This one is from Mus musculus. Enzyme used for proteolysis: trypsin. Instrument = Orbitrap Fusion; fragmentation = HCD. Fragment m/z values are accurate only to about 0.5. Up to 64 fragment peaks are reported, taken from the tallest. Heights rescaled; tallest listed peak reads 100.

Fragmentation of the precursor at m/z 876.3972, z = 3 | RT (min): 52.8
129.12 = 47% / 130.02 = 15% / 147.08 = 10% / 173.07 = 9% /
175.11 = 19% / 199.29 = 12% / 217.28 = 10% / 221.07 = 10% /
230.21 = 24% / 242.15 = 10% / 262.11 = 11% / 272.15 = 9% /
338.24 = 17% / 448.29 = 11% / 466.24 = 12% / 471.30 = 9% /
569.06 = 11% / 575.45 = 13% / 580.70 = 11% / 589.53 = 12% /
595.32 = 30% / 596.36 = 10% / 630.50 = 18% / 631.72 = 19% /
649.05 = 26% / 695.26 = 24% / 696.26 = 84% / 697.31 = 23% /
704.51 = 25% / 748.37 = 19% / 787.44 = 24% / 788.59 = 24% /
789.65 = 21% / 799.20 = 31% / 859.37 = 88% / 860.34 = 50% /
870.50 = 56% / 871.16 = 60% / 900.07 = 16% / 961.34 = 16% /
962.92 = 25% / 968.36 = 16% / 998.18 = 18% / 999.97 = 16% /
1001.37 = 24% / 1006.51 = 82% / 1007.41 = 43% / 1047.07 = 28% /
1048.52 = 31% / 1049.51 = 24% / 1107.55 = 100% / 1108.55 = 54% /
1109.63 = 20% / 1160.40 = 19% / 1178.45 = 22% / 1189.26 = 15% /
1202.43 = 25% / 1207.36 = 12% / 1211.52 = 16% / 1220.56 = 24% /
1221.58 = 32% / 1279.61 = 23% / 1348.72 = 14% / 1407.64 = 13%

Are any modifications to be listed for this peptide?
No, there is none to report.

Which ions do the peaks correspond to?
| m/z | ion |
|---|---|
| 175.11 | y1 |
| 230.21 | b2 |
| 338.24 | y2 |
| 448.29 | y3-H2O |
| 466.24 | y3 |
| 595.32 | y4 |
| 596.36 | y4 iso1 |
| 696.26 | y5 |
| 697.31 | y5 iso1 |
| 704.51 | b14^2 |
| 748.37 | b8 |
| 859.37 | y6 |
| 860.34 | y6 iso1 |
| 870.50 | prec-H2O^3 |
| 1006.51 | y7 |
| 1007.41 | y7 iso1 |
| 1048.52 | y17^2 |
| 1107.55 | y8 |
| 1108.55 | y8 iso1 |
| 1178.45 | b12 |
| 1220.56 | y9 |
| 1279.61 | b13 |
| 1348.72 | y10 |
| 1407.64 | b14 |

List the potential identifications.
{"TKGTSGSEADDETQLTFYTEQYR": "near certain"}